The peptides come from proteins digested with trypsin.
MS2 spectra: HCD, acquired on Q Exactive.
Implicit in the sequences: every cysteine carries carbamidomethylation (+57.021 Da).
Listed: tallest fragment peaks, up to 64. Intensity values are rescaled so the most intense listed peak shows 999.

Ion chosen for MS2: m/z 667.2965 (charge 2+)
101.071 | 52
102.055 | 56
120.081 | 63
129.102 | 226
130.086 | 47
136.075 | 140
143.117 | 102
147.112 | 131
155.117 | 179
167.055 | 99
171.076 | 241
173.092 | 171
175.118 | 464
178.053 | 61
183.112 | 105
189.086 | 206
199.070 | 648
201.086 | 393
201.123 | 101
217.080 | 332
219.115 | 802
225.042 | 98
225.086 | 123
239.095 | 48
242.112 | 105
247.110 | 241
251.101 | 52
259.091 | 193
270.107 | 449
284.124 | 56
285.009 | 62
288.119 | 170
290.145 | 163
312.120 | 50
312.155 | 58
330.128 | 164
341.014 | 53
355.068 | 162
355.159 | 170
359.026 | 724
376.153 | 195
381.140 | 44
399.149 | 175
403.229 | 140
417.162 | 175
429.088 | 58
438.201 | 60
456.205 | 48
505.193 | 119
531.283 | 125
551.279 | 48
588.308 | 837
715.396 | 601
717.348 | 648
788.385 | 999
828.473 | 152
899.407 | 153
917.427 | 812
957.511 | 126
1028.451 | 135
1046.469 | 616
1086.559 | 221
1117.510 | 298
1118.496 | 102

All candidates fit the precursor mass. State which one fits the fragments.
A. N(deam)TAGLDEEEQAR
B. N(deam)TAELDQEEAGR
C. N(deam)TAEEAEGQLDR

Selected: C, N(deam)TAEEAEGQLDR. Count the b and y ions that match: 5 for A, 7 for B and 13 for C.

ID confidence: almost certain
Marked peaks: y7+ at 788.385; y5+ at 588.308; y8+ at 917.427; y6+ at 717.348; b2-H2O+ at 199.070; y9+ at 1046.469; y1+ at 175.118; b3-H2O+ at 270.107; AE internal at 201.086; b2+ at 217.080; y10+ at 1117.510; a2+ at 189.086; EE internal at 259.091; b4+ at 417.162; b4-H2O+ at 399.149; TA internal at 173.092; b3+ at 288.119; AEE internal at 330.128; y2+ at 290.145; y8-H2O+ at 899.407; y3+ at 403.229; y9-H2O+ at 1028.451; y4+ at 531.283; Imm-E at 102.055; Imm-Q at 101.071; AEE-H2O internal at 312.120